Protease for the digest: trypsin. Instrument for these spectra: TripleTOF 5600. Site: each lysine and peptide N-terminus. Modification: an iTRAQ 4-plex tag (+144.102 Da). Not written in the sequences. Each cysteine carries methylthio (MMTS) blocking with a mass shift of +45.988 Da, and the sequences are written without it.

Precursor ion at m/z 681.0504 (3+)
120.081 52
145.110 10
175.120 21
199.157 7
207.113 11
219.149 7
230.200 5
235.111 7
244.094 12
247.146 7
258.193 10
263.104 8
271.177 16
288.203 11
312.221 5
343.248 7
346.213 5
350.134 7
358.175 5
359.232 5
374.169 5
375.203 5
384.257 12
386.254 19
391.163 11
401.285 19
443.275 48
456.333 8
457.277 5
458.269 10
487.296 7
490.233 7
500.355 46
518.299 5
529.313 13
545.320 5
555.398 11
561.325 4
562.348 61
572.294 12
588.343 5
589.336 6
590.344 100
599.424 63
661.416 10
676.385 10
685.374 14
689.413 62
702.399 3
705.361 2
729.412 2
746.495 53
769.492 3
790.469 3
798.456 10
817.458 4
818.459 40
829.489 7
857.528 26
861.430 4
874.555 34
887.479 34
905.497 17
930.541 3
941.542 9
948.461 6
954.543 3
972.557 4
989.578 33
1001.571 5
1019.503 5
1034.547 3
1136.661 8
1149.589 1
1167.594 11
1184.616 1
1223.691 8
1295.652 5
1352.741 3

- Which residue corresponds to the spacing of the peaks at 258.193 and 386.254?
  Peak-to-peak difference 128.061; matches glutamine (Q), residue mass 128.059.

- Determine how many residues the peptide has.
  It contains 16 residues.

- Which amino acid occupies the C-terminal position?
  R = arginine.

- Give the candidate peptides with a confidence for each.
  LQGFVESFDQFVVLLR (very strong)

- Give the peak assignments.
  120.081 imm(F)
145.110 tag ion
175.120 y1
219.149 FV-CO internal
230.200 a1
244.094 DQ internal
247.146 FV internal
258.193 b1
263.104 FD internal
271.177 y2-NH3
288.203 y2
346.213 FVV internal
350.134 SFD internal
375.203 QFV internal
384.257 y3-NH3
386.254 b2
391.163 FDQ internal
401.285 y3
443.275 b3
490.233 DQFV internal
500.355 y4
562.348 a4
590.344 b4
599.424 y5
661.416 a5
689.413 b5
746.495 y6
818.459 b6
857.528 y7-NH3
874.555 y7
887.479 b7-H2O
905.497 b7
972.557 y8-NH3
989.578 y8
1034.547 b8-H2O
1136.661 y9
1149.589 b9-H2O
1167.594 b9
1223.691 y10
1295.652 b10
1352.741 y11

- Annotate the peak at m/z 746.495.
  m/z 746.495 is assigned as y6, that is, the last 6 residues (FVVLLR), charge 1+.

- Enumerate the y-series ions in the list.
  y1, y2, y3, y4, y5, y6, y7, y8, y9, y10 and y11.

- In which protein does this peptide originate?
  RNA-binding protein Hfq (hfq, A0A2W1KGE5), residues 35 to 50.

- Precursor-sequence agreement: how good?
  The theoretical m/z is 681.0461, which gives an error of +6.3 ppm.